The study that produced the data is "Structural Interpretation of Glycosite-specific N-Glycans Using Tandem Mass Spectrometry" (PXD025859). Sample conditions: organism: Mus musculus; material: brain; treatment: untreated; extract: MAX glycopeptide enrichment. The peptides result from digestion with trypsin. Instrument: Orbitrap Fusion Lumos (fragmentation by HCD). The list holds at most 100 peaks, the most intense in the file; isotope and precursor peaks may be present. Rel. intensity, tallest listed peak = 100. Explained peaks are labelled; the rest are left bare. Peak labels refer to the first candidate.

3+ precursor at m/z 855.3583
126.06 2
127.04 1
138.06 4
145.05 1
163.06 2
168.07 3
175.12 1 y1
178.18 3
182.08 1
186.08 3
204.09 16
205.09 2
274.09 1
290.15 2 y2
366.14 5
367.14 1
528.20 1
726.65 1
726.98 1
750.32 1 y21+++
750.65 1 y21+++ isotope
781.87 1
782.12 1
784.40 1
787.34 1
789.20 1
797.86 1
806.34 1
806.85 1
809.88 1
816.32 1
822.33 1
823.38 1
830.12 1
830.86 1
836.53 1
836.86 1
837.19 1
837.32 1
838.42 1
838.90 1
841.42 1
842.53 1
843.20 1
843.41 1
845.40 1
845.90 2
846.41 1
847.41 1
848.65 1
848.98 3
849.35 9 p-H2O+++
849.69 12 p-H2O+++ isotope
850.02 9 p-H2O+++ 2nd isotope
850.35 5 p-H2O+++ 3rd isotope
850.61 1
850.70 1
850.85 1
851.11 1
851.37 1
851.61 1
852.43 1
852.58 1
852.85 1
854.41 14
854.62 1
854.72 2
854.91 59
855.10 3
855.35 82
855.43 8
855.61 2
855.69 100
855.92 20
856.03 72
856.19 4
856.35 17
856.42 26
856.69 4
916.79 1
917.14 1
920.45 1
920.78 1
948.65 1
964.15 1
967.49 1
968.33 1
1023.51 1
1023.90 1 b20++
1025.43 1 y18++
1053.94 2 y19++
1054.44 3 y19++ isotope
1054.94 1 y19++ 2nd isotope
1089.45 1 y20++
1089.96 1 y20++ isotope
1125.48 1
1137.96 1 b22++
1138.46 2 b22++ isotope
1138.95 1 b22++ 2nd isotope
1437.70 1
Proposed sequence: EGEAAGGDHETESTSDKETDIDDR (high, 90%)
Mods: none
Calculated monoisotopic mass: 2563.0430 Da
Error: +3.9 ppm
Cleavages seen: 7 of 23
Observed mass: 2563.053 Da